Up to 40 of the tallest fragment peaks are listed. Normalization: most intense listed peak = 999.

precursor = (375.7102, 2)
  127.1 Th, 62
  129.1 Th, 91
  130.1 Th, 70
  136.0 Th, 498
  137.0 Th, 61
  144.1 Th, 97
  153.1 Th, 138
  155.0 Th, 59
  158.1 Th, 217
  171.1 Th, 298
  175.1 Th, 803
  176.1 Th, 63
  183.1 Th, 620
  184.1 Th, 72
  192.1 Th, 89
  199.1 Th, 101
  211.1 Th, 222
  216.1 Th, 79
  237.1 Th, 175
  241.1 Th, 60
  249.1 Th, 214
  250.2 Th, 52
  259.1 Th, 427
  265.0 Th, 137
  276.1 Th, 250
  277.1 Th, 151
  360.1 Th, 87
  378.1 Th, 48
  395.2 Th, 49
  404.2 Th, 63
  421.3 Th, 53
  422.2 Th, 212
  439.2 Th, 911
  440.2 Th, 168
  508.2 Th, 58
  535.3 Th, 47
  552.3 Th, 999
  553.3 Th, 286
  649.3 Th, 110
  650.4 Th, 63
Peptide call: TSSAKTR, 65%
Precursor neutral mass: 749.406 Da
Fragment matches: y1-NH3 (158.1), b2-H2O (171.1), y1 (175.1), b3 or y2 (276.1), y3 (404.2), y6 (649.3)

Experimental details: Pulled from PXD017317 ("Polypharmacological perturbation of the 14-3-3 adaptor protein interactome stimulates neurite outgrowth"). Sample source (organism): Rattus norvegicus. Experimental condition: material: cortical neuron lysate; time: 7 days in vitro; extract: GST-14-3-3 epsilon pull-down. Protein cleavage by trypsin. Instrument for these spectra: Orbitrap Fusion. Expect fragment mass errors of up to 0.5 m/z.